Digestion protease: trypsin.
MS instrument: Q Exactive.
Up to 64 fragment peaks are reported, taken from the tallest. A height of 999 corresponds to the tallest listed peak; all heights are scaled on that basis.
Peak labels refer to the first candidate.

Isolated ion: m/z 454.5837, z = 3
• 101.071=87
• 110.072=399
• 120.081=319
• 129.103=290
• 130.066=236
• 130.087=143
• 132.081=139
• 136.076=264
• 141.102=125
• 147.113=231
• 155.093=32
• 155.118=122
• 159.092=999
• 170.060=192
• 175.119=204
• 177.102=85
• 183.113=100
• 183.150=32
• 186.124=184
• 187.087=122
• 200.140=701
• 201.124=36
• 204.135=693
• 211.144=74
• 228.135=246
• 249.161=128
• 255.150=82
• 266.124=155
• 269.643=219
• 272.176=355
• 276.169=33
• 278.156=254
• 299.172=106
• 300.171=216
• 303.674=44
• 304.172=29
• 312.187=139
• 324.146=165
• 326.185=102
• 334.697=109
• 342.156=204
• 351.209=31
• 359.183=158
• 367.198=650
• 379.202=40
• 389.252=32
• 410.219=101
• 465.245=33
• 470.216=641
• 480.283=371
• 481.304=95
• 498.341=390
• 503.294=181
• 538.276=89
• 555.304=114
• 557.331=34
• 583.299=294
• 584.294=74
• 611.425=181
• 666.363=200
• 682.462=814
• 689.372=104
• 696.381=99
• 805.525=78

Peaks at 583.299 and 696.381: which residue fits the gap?
The distance between the peaks is 113.082, which fits the residue mass of leucine or isoleucine (L/I), 113.084.

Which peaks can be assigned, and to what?
159.09 immonium W; 204.14 y2; 367.20 y3; 470.22 b4; 110.07 immonium H; 480.28 y4; 272.18 internal LW-CO; 120.08 immonium F; 583.30 b5; 129.10 y1-H2O; 136.08 immonium Y; 147.11 y1; 300.17 internal LW; 342.16 b3; 666.36 y5; 186.12 y2-H2O; 324.15 b3-H2O; 266.12 internal HQ; 130.09 y1-NH3; 187.09 b2-H2O; 555.30 a5; 696.38 b6; 101.07 immonium Q; 177.10 a2

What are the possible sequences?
{"GFHQILWLYGK": "firm, 99%"}

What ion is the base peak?
m/z 159.092 is due to immonium W, that is, the immonium ion of tryptophan.

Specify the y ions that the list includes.
y1, y2, y3, y4 and y5.

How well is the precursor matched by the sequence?
Calculated m/z 454.5837 implies an error of +0.1 ppm.

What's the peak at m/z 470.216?
The identity of the m/z 470.216 peak is b4: the first 4 residues (GFHQ), charge 1+.